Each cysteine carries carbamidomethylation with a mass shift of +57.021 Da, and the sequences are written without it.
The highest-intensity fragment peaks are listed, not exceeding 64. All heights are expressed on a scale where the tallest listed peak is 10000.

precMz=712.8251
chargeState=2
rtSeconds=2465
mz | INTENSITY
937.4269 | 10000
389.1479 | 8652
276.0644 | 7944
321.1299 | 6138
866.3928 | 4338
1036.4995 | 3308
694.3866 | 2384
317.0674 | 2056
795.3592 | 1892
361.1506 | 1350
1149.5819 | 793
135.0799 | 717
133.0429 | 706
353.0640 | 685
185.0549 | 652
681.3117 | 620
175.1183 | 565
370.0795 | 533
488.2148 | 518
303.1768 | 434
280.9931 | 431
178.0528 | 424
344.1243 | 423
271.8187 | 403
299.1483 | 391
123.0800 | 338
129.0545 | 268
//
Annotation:
y1 175.1183
y3 303.1768
y6 681.3117
y7 795.3592
y8 866.3928
y9 937.4269
y10 1036.4995
y11 1149.5819
b2 276.0644
b3 389.1479
b4 488.2148
a1 133.0429
a3 361.1506
Assignment: CDLVAANCFAGAR
ID confidence: secure
Runners-up: none
Modifications: only the fixed ones | Intensity explained: 72% | Peptide ends: one end was not made by the enzyme | Order not shown by the fragments: C1-D2, C8-A10, G11-A12

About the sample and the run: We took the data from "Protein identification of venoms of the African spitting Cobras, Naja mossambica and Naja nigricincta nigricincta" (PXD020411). The study's record names Naja mossambica and Naja nigricincta nigricincta. Sample details: material: venom; extract: unstained SDS-PAGE, in-gel trypsin digestion; method: DDA re-run with precursor exclusion list. Protein digestion was performed with trypsin.